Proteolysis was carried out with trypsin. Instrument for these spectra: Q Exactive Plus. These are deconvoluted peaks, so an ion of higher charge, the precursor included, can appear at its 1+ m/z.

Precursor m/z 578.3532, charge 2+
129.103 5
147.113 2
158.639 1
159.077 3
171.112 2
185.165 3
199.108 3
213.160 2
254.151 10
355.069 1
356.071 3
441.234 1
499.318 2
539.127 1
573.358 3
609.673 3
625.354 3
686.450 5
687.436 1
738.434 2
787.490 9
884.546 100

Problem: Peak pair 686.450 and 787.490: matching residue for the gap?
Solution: Subtraction gives 101.040, which matches the residue mass of threonine (T) (101.048).

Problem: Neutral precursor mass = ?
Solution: A neutral mass of 1154.692 Da follows from (m/z − 1.00728) × 2.

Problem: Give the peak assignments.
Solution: y1-H2O = 129.103, y1 = 147.113, b2 = 159.077, int. PT-CO = 171.112, int. PT = 199.108, b3-H2O = 254.151, int. PTIE = 441.234, y9²⁺ = 499.318, y5 = 573.358, int. PTIELA = 625.354, y6 = 686.450, y7 = 787.490, y8 = 884.546

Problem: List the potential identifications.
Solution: ASLPTIELALK
Posterior probability: 0.99